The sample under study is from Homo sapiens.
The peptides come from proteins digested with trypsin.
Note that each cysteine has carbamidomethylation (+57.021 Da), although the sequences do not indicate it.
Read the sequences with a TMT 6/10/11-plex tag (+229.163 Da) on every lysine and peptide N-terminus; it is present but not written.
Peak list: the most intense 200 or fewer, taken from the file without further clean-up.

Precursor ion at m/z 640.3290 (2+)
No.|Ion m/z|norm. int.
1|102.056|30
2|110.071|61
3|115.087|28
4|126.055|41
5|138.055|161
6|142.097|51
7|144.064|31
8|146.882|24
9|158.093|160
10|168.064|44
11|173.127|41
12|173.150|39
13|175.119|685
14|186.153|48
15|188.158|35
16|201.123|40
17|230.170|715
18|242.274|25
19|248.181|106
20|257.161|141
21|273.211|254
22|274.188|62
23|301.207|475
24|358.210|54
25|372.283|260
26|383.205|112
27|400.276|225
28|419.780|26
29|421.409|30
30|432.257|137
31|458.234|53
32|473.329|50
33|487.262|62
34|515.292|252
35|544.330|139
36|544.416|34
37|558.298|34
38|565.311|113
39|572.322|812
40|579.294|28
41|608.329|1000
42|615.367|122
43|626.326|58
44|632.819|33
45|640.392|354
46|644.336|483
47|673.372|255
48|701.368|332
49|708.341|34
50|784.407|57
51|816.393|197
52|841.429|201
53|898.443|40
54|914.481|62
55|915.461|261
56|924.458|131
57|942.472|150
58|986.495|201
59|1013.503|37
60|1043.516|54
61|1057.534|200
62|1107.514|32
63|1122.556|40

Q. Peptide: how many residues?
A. Its length is 10 residues.

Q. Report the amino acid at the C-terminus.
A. R, that is, arginine.

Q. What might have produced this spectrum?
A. AVGDEM(+15.99)GTVR
How sure: 99%

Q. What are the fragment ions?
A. Imm-E = 102.056, y1-NH3+ = 158.093, y1+ = 175.119, whole tag = 230.170, y2-NH3+ = 257.161, a1+ = 273.211, y2+ = 274.188, b1+ = 301.207, y3-NH3+ = 358.210, a2+ = 372.283, b2+ = 400.276, y4+ = 432.257, y5-CH4SO+ = 515.292, a4+ = 544.330, b4+ = 572.322, y5+ = 579.294, precursor-CH4SO++ = 608.329, y6-CH4SO+ = 644.336, a5+ = 673.372, b5+ = 701.368, y6+ = 708.341, b6-CH4SO+ = 784.407, b7-CH4SO+ = 841.429, y9-CH4SO+ = 915.461, b8-CH4SO+ = 942.472

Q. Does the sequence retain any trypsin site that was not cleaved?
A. Missed cleavages: none.

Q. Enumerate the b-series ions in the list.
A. b1, b2, b4 and b5.

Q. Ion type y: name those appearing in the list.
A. y1, y2, y4, y5 and y6.

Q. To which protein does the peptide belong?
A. Serine/threonine-protein kinase 4 (STK4, Q13043), residues 333 to 342.